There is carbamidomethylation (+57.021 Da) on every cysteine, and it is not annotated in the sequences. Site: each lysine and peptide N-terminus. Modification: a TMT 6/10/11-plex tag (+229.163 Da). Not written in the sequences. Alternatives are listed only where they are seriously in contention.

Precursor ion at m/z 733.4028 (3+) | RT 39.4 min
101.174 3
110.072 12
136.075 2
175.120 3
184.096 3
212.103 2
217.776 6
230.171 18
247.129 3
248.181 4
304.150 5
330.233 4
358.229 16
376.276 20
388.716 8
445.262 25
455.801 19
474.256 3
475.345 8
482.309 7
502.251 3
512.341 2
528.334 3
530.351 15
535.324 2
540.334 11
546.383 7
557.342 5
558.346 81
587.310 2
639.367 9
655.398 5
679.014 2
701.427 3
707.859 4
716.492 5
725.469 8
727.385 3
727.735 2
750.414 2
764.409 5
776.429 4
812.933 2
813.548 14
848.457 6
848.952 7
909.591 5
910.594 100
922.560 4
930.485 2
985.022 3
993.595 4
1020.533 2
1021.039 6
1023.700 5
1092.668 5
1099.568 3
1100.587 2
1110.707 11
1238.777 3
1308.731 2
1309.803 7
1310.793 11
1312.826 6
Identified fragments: 136.075 -> Y immonium, 230.171 -> whole tag, 376.276 -> y1, 474.256 -> b6++, 587.310 -> b8++, 727.385 -> parent-H2O+++, 727.735 -> parent-NH3+++, 930.485 -> b6-NH3
Assignment: DELGFRPEYSASQLK
Conf.: 0.60
Neutral mass: 2197.187 Da

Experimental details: The sample was taken from Rattus norvegicus. The sample: material: adenohypophysis; multiplexed conditions: negative control and GnRH (gonadorelin) treated. Proteolysis was carried out with trypsin. How were the spectra acquired? On Q Exactive HF, using HCD.